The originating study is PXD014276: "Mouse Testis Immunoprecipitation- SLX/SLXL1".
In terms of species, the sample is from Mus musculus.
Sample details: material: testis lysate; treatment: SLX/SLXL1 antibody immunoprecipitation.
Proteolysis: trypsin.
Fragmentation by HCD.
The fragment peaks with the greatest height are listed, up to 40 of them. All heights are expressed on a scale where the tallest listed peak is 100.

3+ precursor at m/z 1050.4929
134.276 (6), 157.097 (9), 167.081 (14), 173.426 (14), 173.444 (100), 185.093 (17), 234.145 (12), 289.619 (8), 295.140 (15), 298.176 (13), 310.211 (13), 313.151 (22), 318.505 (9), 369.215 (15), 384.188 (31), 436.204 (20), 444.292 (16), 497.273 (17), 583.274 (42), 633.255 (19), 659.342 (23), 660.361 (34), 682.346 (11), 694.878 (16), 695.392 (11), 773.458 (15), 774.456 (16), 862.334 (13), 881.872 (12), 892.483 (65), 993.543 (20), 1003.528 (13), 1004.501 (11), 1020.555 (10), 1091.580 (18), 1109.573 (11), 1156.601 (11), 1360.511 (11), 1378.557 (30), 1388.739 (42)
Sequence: TPSSMENDSSNLDPSQAPSLAQPLVFSN[Deamidated]SK, 0.90
Formula: C132H209N35O52S; Precursor mass error: +2.0 ppm; Backbone bonds with an ion: 11 of 29; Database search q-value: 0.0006
Marked peaks:
134.276 6 ?
157.097 9 internal-PS-CO
167.081 14 internal-PS-H2O
173.426 14 ?
173.444 100 ?
185.093 17 internal-PS
234.145 12 y2
289.619 8 ?
295.140 15 internal-PSQ-H2O
298.176 13 internal-PSL
310.211 13 ?
313.151 22 internal-PSQ
318.505 9 ?
369.215 15 internal-APSL
384.188 31 internal-PSQA
436.204 20 y4
444.292 16 ?
497.273 17 internal-PSLAQ
583.274 42 y5
633.255 19 b6
659.342 23 internal-PLVFSN[Deamidated]
660.361 34 ?
682.346 11 y6
694.878 16 y13++
695.392 11 ?
773.458 15 ?
774.456 16 ?
862.334 13 b8
881.872 12 ?
892.483 65 y8
993.543 20 ?
1003.528 13 y9-NH3
1004.501 11 ?
1020.555 10 y9
1091.580 18 y10
1109.573 11 ?
1156.601 11 ?
1360.511 11 b13-H2O
1378.557 30 b13
1388.739 42 y13